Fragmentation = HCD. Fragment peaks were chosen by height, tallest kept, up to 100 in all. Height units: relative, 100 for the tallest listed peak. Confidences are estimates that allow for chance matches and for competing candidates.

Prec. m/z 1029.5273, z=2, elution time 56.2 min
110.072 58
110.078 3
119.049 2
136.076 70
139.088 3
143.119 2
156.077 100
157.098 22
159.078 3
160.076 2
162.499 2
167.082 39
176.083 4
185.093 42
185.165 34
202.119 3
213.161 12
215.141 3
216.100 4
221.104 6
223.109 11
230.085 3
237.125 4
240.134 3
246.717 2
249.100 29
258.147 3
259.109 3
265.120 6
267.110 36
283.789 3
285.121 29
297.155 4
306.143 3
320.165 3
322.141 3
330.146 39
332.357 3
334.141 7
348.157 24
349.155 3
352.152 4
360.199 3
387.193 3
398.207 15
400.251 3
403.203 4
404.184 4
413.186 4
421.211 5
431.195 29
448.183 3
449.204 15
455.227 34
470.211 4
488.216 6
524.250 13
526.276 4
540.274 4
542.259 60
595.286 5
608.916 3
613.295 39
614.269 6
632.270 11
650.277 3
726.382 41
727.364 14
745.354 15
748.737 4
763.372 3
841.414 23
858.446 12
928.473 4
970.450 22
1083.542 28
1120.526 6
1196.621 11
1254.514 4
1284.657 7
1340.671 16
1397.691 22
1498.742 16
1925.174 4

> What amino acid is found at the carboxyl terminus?
H = histidine.

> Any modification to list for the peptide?
None to report.

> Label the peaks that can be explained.
110.072 = Imm-H | 136.076 = Imm-Y | 156.077 = y1 | 157.098 = internal PS-28 | 159.078 = internal TG | 167.082 = internal PS-18 | 185.093 = internal PS | 185.165 = a2 | 213.161 = b2 | 216.100 = internal TGG | 237.125 = internal YT-28 | 240.134 = internal GSL-18 | 258.147 = internal GSL | 265.120 = internal YT | 267.110 = y2-18 | 285.121 = y2 | 322.141 = internal YTG | 330.146 = internal PSY-18 | 334.141 = internal SYT-18 | 348.157 = internal PSY | 352.152 = internal SYT | 398.207 = y3 | 449.204 = internal PSYT | 455.227 = y4 | 524.250 = y5-18 | 542.259 = y5 | 595.286 = y6-18 | 613.295 = y6 | 726.382 = y7 | 841.414 = y8 | 970.450 = y9 | 1083.542 = y10 | 1196.621 = y11 | 1340.671 = y13 | 1397.691 = y14 | 1498.742 = y15

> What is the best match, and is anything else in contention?
#1 LVPSYTGGSLLEDLASGLEH [very high]

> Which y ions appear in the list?
y1, y2, y3, y4, y5, y6, y7, y8, y9, y10, y11, y13, y14 and y15.

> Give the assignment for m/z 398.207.
m/z 398.207 represents y3, namely the last 3 residues (LEH), charge 1+.

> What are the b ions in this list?
b2.